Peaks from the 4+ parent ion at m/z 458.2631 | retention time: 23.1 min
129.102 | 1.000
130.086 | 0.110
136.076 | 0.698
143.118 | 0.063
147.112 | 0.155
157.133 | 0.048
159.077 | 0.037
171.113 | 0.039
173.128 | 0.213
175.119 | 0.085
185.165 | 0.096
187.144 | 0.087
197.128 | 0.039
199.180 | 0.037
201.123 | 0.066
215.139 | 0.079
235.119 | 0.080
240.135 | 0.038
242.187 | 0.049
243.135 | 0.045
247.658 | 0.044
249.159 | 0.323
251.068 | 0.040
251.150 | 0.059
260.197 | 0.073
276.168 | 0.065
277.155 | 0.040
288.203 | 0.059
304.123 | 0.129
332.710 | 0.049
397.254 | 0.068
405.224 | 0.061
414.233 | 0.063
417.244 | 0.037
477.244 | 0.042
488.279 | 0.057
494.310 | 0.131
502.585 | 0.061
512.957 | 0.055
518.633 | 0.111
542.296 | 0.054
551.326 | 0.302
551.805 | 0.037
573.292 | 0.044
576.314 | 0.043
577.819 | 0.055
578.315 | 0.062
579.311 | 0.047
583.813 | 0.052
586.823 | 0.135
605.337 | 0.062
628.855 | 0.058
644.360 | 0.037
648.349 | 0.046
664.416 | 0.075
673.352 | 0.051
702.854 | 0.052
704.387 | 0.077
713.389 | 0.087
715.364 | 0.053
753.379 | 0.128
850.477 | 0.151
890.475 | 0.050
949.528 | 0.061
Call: YIKANYKVGEIGPHLK
ID confidence: 0.99
Not ruled out: none close
Modifications: none | Calculated monoisotopic mass: 1829.0200 Da | Precursor error: +1.8 ppm | Explained intensity: 68% | Backbone bonds with an ion: 11 of 15 | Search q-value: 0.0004 | Source protein: H15 domain-containing protein (PMEA_00006914, A0AAU9WG57) | Protein positions: 420-435 | Stretches of unproven order: Y1-I2, A4-N5, K7-V8, G9-E10
Ions assigned: 129.10 -> y1-H2O; 130.09 -> y1-NH3; 136.08 -> imm. Y; 143.12 -> internal-IG-CO; 147.11 -> y1; 171.11 -> internal-IG; 215.14 -> internal-EI-CO; 235.12 -> internal-PH; 242.19 -> y2-H2O; 243.14 -> internal-EI; 247.66 -> y4++; 249.16 -> a2; 251.15 -> internal-HL; 260.20 -> y2; 276.17 -> y5++; 277.16 -> b2; 332.71 -> y6++; 397.25 -> y3; 405.22 -> internal-IGPH; 414.23 -> y11+++; 477.24 -> internal-KANY; 494.31 -> y4; 518.63 -> y14+++; 551.33 -> y5; 573.29 -> b5-NH3; 583.81 -> b10++; 664.42 -> y6; 704.39 -> y13-H2O++; 713.39 -> y13++; 753.38 -> b6; 850.48 -> y8

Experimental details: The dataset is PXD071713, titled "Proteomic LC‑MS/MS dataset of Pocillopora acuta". Source organism: Pocillopora acuta. Sample details: material: whole larvae (pool of 10); time: planula larva. The protein sample was treated with trypsin for digestion. MS instrument: Q Exactive HF | fragmentation: HCD.